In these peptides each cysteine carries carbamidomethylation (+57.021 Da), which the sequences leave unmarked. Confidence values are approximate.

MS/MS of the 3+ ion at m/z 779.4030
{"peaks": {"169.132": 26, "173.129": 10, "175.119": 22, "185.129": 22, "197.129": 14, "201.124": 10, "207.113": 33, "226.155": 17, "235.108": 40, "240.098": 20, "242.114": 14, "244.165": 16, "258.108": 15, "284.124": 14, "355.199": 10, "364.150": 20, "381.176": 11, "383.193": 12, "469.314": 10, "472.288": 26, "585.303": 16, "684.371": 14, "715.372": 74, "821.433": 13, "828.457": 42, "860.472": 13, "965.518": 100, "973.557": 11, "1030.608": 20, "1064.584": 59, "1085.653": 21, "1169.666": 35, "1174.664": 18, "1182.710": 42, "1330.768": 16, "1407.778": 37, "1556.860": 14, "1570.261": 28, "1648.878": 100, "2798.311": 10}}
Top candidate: YAEQPVPGSPFVVHIGGEPSLR
Posterior probability: 90%
Runners-up: none in contention
Monoisotopic mass: 2335.1961 Da; Precursor error: -3.8 ppm; Cleavages seen: 10 of 21; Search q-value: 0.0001; Measured neutral mass: 2335.187 Da; Stretches of unproven order: Y1-A2, Q4-V6, P7-S9, P10-V12, G16-E18, P19-L21
Matched peaks:
- y1, 175.12
- y4, 472.29
- y7, 715.37
- y8, 828.46
- y9, 965.52
- y10, 1064.58
- y13, 1407.78
- y16, 1648.88
- b2, 235.11
- b3, 364.15
- a2, 207.11
- int. PV-CO, 169.13
- int. SL-CO, 173.13
- int. PV, 197.13
- int. SL, 201.12
- int. EQ-H2O, 240.10
- int. PGS, 242.11
- int. EQ, 258.11
- int. GEP, 284.12
- int. PGSPFV, 585.30

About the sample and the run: The sample was obtained from Schistosoma mansoni. Experimental condition: material: esophageal fragment; time: adult, 45 days after mouse infection. Proteins were digested with trypsin.